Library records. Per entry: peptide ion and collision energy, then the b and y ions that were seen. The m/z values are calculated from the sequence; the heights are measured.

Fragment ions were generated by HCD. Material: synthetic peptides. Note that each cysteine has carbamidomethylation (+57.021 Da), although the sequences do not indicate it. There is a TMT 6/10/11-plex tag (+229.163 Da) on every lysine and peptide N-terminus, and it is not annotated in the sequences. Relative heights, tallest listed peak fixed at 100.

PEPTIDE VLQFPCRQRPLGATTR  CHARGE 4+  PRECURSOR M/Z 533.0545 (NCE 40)
[175.119:69] = y1
[276.167:8] = y2
[329.239:54] = b1
[358.208:3] = y7^2+
[377.214:8] = y3
[436.259:3] = y8^2+
[442.323:89] = b2
[448.251:8] = y4
[471.590:3] = y12^3+
[472.269:13] = b9^3+
[505.273:49] = y5
[520.612:2] = y13^3+
[542.315:3] = b11^3+
[561.322:8] = b12^3+
[563.298:2] = y14^3+
[565.821:5] = b7^2+
[570.381:100] = b3
[578.339:3] = y10^2+
[585.001:5] = b13^3+
[600.993:16] = y15^3+
[618.357:20] = y6
[618.684:8] = b14^3+
[629.850:7] = b8^2+
[652.366:11] = b15^3+
[658.354:59] = y11^2+
[706.881:3] = y12^2+
[707.901:3] = b9^2+
[715.410:51] = y7
[717.450:23] = b4
[780.415:3] = y13^2+
[841.480:10] = b12^2+
[900.986:3] = y15^2+

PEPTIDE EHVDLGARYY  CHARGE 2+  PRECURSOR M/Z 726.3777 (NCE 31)
[345.145:5] = y2
[359.213:21] = b1
[440.740:11] = b6^2+
[496.272:14] = b2
[547.275:5] = y9^2+
[554.309:27] = b8^2+
[595.340:13] = b3
[629.304:6] = y5
[635.841:13] = b9^2+
[710.367:76] = b4
[742.388:100] = y6
[823.451:6] = b5
[857.415:14] = y7
[880.473:6] = b6
[951.510:7] = b7
[956.484:14] = y8
[1093.542:26] = y9

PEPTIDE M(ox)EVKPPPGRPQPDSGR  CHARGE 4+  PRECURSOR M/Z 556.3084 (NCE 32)
[175.119:12] = y1
[266.130:6] = y5^2+
[319.172:100] = y3
[377.206:3] = b1
[378.685:12] = y7^2+
[420.886:3] = y12^3+
[481.791:68] = b4^2+
[489.623:43] = b9^3+
[506.248:10] = b2
[531.252:37] = y5
[539.972:12] = y13^3+
[564.660:8] = b11^3+
[572.995:38] = y14^3+
[582.299:10] = y11^2+
[616.009:25] = y15^3+
[630.826:67] = y12^2+
[635.354:93] = b13^3+
[655.881:4] = b8^2+
[664.364:6] = b14^3+
[683.371:27] = b15^3+
[756.363:49] = y7

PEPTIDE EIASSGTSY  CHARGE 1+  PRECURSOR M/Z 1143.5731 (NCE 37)
[182.081:1] = y1
[269.113:3] = y2
[359.213:100] = b1
[472.297:54] = b2
[543.334:44] = b3
[630.366:23] = b4
[717.398:11] = b5
[774.419:12] = b6
[875.467:5] = b7
[962.499:2] = b8

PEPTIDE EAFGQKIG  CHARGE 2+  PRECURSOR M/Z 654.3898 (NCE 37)
[359.213:100] = b1
[430.250:71] = b2
[546.381:28] = y3
[560.332:98] = b6^2+
[577.318:56] = b3
[616.874:48] = b7^2+
[634.340:37] = b4
[674.440:19] = y4
[731.461:83] = y5
[762.398:67] = b5
[878.530:65] = y6
[949.567:89] = y7

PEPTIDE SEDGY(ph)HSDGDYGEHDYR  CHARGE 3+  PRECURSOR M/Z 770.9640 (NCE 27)
[338.182:83] = y2
[453.209:6] = y3
[470.201:8] = y7^2+
[499.695:18] = b6^2+
[543.211:18] = b7^2+
[556.226:7] = y9^2+
[561.272:17] = b3
[590.268:8] = y4
[600.724:32] = b8^2+
[629.235:5] = b9^2+
[657.255:5] = y11^2+
[686.748:42] = b10^2+
[725.785:8] = y12^2+
[768.280:13] = b11^2+
[776.332:9] = y6
[861.323:18] = b5
[875.810:17] = y14^2+
[939.396:22] = y7
[987.355:100] = b15^2+
[998.382:5] = b6
[1068.886:8] = b16^2+
[1111.444:11] = y9
[1226.471:7] = y10
[1313.503:5] = y11

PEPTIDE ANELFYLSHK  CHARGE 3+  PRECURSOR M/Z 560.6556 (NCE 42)
[257.171:28] = y2^2+
[300.687:12] = y3^2+
[301.207:7] = b1
[357.229:2] = y4^2+
[376.276:69] = y1
[415.250:17] = b2
[513.335:30] = y2
[544.293:100] = b3
[600.367:43] = y3
[657.377:85] = b4
[713.451:13] = y4
[804.445:59] = b5
[876.514:5] = y5
[967.509:12] = b6
[1023.582:2] = y6
[1080.593:2] = b7